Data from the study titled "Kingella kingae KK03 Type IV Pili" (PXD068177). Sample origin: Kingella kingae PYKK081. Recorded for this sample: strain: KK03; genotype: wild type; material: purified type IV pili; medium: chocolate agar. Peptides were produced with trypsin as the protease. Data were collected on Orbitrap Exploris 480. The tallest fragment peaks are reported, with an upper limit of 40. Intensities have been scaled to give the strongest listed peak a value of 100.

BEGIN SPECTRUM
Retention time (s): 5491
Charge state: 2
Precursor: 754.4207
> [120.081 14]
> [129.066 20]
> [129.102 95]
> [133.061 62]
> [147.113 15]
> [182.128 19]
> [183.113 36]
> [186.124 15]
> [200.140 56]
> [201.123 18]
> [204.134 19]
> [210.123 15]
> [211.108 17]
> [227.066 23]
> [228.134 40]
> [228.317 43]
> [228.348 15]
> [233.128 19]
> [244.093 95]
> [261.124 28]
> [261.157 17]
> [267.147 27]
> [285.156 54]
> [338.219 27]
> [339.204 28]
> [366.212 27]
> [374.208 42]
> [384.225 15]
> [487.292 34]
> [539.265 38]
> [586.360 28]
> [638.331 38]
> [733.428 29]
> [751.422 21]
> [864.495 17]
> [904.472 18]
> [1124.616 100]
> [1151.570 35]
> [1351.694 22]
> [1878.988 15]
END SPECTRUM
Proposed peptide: QVGVPYIIVFMNK (99%)
Mods: none | Precursor error: -0.0 ppm | Matched intensity: 57% | Backbone bonds with an ion: 9 of 12 | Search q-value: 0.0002 | Protein: Elongation factor Tu (tufA_1, A0AAX2J199) | Protein positions: 125-137 | Residues whose order the peaks leave open: Q1-V2, P5-Y6, F10-M11
Peaks accounted for: y9 = 1124.616; y1-18 = 129.102; a2 = 200.140; b3 = 285.156; int PYI = 374.208; b2 = 228.134; y5 = 638.331; y4 = 539.265; int PYII = 487.292; int PYIIVF = 733.428; int PYIIV = 586.360; b3-18 = 267.147; b4-18 = 366.212; y6 = 751.422; b2-17 = 211.108; y2 = 261.157; y7 = 864.495; b4 = 384.225; y1 = 147.113; b2-18 = 210.123; imm F = 120.081